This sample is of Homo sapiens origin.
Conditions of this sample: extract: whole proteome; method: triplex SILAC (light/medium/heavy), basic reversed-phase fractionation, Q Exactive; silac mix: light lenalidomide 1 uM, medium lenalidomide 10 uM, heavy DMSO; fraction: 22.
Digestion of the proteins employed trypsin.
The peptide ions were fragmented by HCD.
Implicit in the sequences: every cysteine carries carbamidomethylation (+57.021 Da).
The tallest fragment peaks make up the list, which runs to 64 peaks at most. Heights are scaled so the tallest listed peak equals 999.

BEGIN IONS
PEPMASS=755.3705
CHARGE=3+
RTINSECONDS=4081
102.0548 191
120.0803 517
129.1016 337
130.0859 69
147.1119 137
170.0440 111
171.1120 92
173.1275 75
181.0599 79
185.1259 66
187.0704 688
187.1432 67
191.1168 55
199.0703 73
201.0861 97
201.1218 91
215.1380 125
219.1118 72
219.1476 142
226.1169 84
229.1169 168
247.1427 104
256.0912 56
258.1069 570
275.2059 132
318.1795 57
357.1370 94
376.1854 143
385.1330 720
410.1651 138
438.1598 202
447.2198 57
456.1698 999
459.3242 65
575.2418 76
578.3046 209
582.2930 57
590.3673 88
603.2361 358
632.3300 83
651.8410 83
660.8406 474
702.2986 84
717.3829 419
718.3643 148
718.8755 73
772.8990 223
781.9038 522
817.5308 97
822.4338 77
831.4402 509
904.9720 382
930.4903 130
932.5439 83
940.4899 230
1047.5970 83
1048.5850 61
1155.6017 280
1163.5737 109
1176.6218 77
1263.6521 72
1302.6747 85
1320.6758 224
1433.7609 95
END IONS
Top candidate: (-17.03)-QSGEAFVELGSEDDVKMALKK - very strong, 99%
Modified residues: cyclisation to pyroglutamate on the N-terminus
Elemental formula: C98H158N24O35S
Calculated mass: 2263.1042 Da
Cleavages seen: 16 of 20
Species: Homo sapiens
Residues the ladder does not order: E12-D14, V15-K16, A18-L19
Peak labels: imm. E (102.05); imm. F (120.08); y(1)-18 (129.10); y(1)-17 (130.09); y(1) (147.11); int(LG) (171.11); b(2)-18 (181.06); int(AL) (185.13); int(GE) (187.07); int(AF-28) (191.12); b(2) (199.07); int(EA) (201.09); int(VE-28) (201.12); int(AF) (219.11); int(FV-28) (219.15); int(VE) (229.12); int(FV) (247.14); b(3) (256.09); int(GEA) (258.11); y(2) (275.21); int(AFV) (318.18); a(4) (357.14); int(FVE) (376.19); b(4) (385.13); b(5)-18 (438.16); int(EAFV) (447.22); b(5) (456.17); y(4) (459.32); a(6) (575.24); y(5) (590.37); b(6) (603.24); y(11)^2+ (632.33); y(12)-18^2+ (651.84); y(12)^2+ (660.84); b(7) (702.30); y(13)^2+ (717.38); y(20)^3+ (718.36); y(14)-18^2+ (772.90); y(14)^2+ (781.90); y(7) (817.53); y(15)-18^2+ (822.43); y(15)^2+ (831.44); y(16)^2+ (904.97); y(17)^2+ (940.49); y(10) (1176.62); y(11) (1263.65); y(12)-18 (1302.67); y(12) (1320.68); y(13) (1433.76)